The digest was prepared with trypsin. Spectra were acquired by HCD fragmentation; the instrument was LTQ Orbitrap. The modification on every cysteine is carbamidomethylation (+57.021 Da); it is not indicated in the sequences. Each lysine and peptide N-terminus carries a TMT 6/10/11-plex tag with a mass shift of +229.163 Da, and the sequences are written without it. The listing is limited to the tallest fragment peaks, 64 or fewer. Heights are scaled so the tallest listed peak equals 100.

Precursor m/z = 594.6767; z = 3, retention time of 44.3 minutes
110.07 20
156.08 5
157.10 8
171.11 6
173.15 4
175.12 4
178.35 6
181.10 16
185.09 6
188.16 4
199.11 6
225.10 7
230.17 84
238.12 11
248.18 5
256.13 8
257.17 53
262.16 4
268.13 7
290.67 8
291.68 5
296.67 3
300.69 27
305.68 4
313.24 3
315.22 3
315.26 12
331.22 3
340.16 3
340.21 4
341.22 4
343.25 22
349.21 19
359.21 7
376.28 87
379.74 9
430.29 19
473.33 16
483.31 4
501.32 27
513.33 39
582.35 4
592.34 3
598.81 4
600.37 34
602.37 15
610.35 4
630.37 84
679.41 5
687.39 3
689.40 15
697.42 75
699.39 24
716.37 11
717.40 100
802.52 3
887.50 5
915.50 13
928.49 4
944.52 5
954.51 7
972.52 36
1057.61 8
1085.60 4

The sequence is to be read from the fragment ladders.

The 3+ precursor ion, m/z 594.6767, has neutral mass 1781.008 Da.

y ladder from the C-terminus, baseline water + proton = 19.018:
y1 376.28: +357.26 = K(+229.16)
y2 513.33: +137.05 = H
y3 600.37: +87.04 = S
y4 697.42: +97.05 = P
Spacing between the final y ion and MH+: 1084.60 = an unassigned stretch

The b-ion series, read from the N-terminus, with a start of 1.007 (one proton):
b1 343.25: +342.24 = L/I with the terminal +229.16
b2 430.29: +87.04 = S
b3 501.32: +71.03 = A
b4 630.37: +129.05 = E
b5 717.40: +87.03 = S
b7 915.50: +198.10 = a gap that could be P + T
b8 972.52: +57.02 = G
b9 1085.60: +113.08 = L/I

Putting the steps together: LSAES[198.10 Da]GLPSHK. This is not a full sequence. L is written for L/I.

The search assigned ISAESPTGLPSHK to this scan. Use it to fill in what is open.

198.10 Da is PT, whose residues add up to 198.100.
Peptide mass: 1781.009 Da (calculated).

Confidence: almost certain, 99%
Fragment assignments: 717.40 -> b5; 376.28 -> y1; 230.17 -> intact tag; 630.37 -> b4; 697.42 -> y4; 257.17 -> y2^2; 513.33 -> y2; 972.52 -> b8; 600.37 -> y3; 300.69 -> y3^2; 501.32 -> b3; 699.39 -> b5-18; 343.25 -> b1; 110.07 -> immonium H; 430.29 -> b2; 349.21 -> y4^2; 473.33 -> a3; 181.10 -> internal PT-18; 602.37 -> a4; 689.40 -> a5; 915.50 -> b7; 315.26 -> a1; 238.12 -> internal PTG-18; 256.13 -> internal PTG; 1057.61 -> a9; 157.10 -> internal SP-28; 225.10 -> internal SH; 954.51 -> b8-18; 185.09 -> internal SP; 199.11 -> internal PT; 171.11 -> internal GL; 944.52 -> a8; 679.41 -> y4-18; 291.68 -> y3-18^2; 887.50 -> a7; 582.35 -> y3-18; 340.21 -> y4-18^2; 1085.60 -> b9; 483.31 -> b3-18